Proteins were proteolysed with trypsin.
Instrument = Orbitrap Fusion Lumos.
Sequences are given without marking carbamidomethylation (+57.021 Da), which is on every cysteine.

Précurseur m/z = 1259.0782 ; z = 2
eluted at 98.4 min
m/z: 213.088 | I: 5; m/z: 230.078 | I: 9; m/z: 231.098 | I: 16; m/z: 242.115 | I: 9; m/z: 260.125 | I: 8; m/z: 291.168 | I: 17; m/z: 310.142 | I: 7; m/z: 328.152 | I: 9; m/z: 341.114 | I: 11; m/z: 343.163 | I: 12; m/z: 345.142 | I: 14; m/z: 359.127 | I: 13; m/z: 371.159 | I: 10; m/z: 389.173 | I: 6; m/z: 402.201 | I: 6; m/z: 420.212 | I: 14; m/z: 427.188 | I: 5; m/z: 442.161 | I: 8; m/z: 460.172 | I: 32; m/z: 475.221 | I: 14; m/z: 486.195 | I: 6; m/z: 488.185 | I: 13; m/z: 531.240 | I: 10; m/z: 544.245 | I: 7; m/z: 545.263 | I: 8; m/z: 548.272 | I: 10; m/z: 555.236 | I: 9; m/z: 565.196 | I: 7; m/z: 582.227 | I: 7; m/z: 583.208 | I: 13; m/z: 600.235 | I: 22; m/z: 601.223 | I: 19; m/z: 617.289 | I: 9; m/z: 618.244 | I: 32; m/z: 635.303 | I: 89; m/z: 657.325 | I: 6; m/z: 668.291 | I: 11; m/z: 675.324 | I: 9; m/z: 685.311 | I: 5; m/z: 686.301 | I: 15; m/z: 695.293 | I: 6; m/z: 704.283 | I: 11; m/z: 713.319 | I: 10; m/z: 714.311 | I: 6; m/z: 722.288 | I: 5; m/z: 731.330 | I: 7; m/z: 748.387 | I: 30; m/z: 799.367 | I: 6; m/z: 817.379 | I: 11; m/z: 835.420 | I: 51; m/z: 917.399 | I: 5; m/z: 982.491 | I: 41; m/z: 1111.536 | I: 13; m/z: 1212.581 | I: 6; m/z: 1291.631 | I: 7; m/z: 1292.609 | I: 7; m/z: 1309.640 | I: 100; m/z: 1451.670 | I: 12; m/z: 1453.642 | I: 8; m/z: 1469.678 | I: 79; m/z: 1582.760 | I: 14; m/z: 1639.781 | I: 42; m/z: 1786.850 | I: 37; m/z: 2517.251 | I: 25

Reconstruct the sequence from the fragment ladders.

At charge 2+, a precursor m/z of 1259.0782 gives a neutral mass of 2516.142 Da.

y ladder (C-terminus first), start = water + proton (19.018):
y 291.168: +272.150 = an unresolved gap
y 420.212: +129.044 = E
y 548.272: +128.060 = Q
y 635.303: +87.031 = S
y 748.387: +113.084 = L/I
y 835.420: +87.033 = S
y 982.491: +147.071 = F
y 1111.536: +129.045 = E
y 1212.581: +101.045 = T
y 1309.640: +97.059 = P
y 1469.678: +160.038 = C(+57.02)
y 1582.760: +113.082 = L/I
y 1639.781: +57.021 = G
y 1786.850: +147.069 = F
Going from the last y ion to the whole peptide (MH+): 730.30 = an unresolved gap

b series, read from the N-terminus, beginning at a proton (1.007):
b 260.125: +259.118 = a mass that would fit C(+57.02) + V, or K + M, or M + Q
b 389.173: +129.048 = E
b 618.244: +229.071 = a mass that would fit D + N
b 731.330: +113.086 = L/I

That gives [259.118]E[229.071]LFGLCPTEFSLSQE[272.150]; these steps do not settle the rest. Any L could be I.

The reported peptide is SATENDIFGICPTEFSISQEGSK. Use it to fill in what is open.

259.118 = SAT (calculated 259.117)
229.071 = ND (calculated 229.070)
272.150 = GSK (calculated 272.148)
The whole peptide comes to 2516.138 Da, against 2516.142 measured.

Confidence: 0.99
Identified fragments:
| m/z | ion |
|---|---|
| 291.168 | y3 |
| 420.212 | y4 |
| 548.272 | y5 |
| 635.303 | y6 |
| 748.387 | y7 |
| 835.420 | y8 |
| 982.491 | y9 |
| 1111.536 | y10 |
| 1212.581 | y11 |
| 1309.640 | y12 |
| 1469.678 | y13 |
| 1582.760 | y14 |
| 1639.781 | y15 |
| 1786.850 | y16 |
| 260.125 | b3 |
| 389.173 | b4 |
| 618.244 | b6 |
| 731.330 | b7 |
| 402.201 | y4-H2O |
| 531.240 | y5-NH3 |
| 617.289 | y6-H2O |
| 1291.631 | y12-H2O |
| 1292.609 | y12-NH3 |
| 1451.670 | y13-H2O |
| 242.115 | b3-H2O |
| 371.159 | b4-H2O |
| 486.195 | b5-NH3 |
| 600.235 | b6-H2O |
| 601.223 | b6-NH3 |
| 713.319 | b7-H2O |
| 714.311 | b7-NH3 |
| 917.399 | b9-H2O |
| 213.088 | int TE-H2O |
| 230.078 | int ND |
| 231.098 | int TE |
| 310.142 | int PTE-H2O |
| 328.152 | int PTE |
| 343.163 | int NDI |
| 345.142 | int TEN |
| 460.172 | int TEND |
| 475.221 | int PTEF |
| 488.185 | int CPTE |